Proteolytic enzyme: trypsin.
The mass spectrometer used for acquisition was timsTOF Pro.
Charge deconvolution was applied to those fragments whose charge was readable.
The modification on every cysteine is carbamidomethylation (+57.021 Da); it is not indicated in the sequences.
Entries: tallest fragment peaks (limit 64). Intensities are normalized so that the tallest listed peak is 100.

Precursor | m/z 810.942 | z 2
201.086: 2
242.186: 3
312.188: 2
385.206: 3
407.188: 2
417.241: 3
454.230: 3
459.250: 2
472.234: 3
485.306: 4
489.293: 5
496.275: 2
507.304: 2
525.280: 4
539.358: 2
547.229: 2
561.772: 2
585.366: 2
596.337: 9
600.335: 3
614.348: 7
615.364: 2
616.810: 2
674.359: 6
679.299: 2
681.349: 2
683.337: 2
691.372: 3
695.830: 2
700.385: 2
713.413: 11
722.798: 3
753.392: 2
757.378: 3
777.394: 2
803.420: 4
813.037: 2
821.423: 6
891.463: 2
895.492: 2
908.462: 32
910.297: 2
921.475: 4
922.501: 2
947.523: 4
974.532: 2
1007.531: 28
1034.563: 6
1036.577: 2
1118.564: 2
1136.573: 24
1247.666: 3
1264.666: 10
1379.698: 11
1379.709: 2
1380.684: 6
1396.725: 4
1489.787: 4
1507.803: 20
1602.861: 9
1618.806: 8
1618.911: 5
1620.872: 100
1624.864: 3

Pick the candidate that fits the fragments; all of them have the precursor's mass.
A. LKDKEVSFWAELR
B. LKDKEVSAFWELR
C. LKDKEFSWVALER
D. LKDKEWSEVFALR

(A)

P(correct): 99%
Fragment matches: AE internal = 201.086, b2 = 242.186, y3 = 417.241, b4 = 485.306, b5-H2O = 596.337, b5 = 614.348, y5 = 674.359, y11-H2O^2 = 681.349, b6 = 713.413, y6-H2O = 803.420, y6 = 821.423, y7 = 908.462, b8 = 947.523, y8 = 1007.531, y9-H2O = 1118.564, y9 = 1136.573, y10-NH3 = 1247.666, y10 = 1264.666, y11 = 1379.698, y12-H2O = 1489.787, y12 = 1507.803, precursor = 1620.872